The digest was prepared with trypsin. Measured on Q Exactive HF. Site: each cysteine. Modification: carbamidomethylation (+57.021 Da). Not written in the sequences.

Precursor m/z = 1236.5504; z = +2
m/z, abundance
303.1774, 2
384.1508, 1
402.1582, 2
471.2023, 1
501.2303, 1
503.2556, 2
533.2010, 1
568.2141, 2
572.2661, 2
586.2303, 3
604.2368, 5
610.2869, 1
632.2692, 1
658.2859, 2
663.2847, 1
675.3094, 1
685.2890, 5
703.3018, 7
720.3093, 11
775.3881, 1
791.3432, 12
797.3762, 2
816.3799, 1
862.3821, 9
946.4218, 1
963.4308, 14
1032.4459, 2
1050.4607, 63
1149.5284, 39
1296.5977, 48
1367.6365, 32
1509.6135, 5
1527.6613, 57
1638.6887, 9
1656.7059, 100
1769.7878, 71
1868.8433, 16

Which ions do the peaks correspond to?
{"303.18": "y3", "503.26": "y5", "663.28": "y6", "720.31": "y7", "791.34": "y8", "862.38": "y9", "963.43": "y10", "1050.46": "y11", "1149.53": "y12", "1296.60": "y13", "1367.64": "y14", "1527.66": "y15", "1656.71": "y16", "1769.79": "y17", "1868.84": "y18", "604.24": "b7", "703.30": "b8", "1032.45": "y11-H2O", "675.31": "y14-H2O++", "1638.69": "y16-H2O", "471.20": "b6-H2O", "586.23": "b7-H2O", "685.29": "b8-H2O"}

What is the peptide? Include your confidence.
AMGGATDVIECAFVSTAAGCAEGAR (prob. 99%)